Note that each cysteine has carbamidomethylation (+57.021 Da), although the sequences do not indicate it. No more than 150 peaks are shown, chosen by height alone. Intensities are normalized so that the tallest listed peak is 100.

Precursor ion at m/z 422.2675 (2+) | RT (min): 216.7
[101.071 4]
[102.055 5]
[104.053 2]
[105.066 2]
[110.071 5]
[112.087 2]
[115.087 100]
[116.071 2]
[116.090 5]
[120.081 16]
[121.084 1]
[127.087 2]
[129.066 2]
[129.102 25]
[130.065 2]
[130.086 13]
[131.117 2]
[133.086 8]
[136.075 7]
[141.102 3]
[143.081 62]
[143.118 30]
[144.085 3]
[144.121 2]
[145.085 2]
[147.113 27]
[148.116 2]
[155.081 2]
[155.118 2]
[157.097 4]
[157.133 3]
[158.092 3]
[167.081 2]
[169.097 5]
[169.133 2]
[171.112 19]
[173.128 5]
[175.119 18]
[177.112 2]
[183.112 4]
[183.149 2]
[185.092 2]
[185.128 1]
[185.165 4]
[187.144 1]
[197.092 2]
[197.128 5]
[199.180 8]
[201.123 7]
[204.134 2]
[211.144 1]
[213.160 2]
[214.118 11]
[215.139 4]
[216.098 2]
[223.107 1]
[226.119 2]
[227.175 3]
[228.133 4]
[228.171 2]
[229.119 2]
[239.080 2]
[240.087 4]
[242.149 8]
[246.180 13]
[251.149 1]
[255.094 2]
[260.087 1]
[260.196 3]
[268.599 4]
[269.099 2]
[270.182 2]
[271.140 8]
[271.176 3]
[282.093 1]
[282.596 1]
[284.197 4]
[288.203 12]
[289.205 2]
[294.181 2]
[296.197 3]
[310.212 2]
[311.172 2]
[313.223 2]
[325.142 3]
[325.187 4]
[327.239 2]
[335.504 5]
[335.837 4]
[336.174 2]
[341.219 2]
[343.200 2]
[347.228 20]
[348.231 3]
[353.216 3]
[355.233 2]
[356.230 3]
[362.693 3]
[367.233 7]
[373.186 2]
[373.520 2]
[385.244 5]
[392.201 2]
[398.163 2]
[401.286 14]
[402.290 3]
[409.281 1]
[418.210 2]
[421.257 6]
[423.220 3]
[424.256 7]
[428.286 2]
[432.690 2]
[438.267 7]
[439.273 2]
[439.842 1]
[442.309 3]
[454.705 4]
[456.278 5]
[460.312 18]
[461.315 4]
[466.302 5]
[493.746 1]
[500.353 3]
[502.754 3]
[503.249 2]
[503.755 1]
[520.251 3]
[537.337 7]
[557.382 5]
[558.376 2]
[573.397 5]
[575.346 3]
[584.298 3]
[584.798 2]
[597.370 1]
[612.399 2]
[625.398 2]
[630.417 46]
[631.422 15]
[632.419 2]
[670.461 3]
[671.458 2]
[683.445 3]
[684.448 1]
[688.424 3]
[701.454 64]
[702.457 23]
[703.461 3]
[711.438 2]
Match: (+43.01)-VAGILTVK
Probability: 99%
Elemental formula: C38H70N10O11
Explained intensity: 63%
Backbone bonds with an ion: 7 of 7
Taxon: Homo sapiens
Observed mass: 842.520 Da
Matched peaks:
- y1, 147.113
- y2, 246.180
- y3, 347.228
- y4, 460.312
- y5, 573.397
- y6, 630.417
- y7, 701.454
- b1, 143.081
- b2, 214.118
- b3, 271.140
- y1-H2O, 129.102
- y1-NH3, 130.086
- y2-H2O, 228.171
- y7-H2O, 683.445
- a1, 115.087
- internal AG-CO, 101.071
- internal AG, 129.066
- internal GI-CO, 143.118
- internal GI, 171.112
- internal TV-CO, 173.128
- internal TV-H2O, 183.112
- internal LT-CO, 187.144
- internal LT-H2O, 197.128
- internal IL-CO, 199.180
- internal TV, 201.123
- internal LT, 215.139
- internal IL, 227.175
- internal AGI, 242.149
- internal GIL, 284.197
- internal AGIL, 355.233
- internal GILT, 385.244
- a1 isotope, 116.090
- b1 isotope, 144.085
- internal GI-CO isotope, 144.121
- y1 isotope, 148.116
- y3 isotope, 348.231
- y4 isotope, 461.315
- y6 isotope, 631.422
- y7-H2O isotope, 684.448
- y7 isotope, 702.457
- y7 2nd isotope, 703.461

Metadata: Taxonomy: Homo sapiens. Recorded for this sample: material: cell line; strain: TYKNUCP. Proteins were proteolysed with trypsin. Fragmentation type: HCD.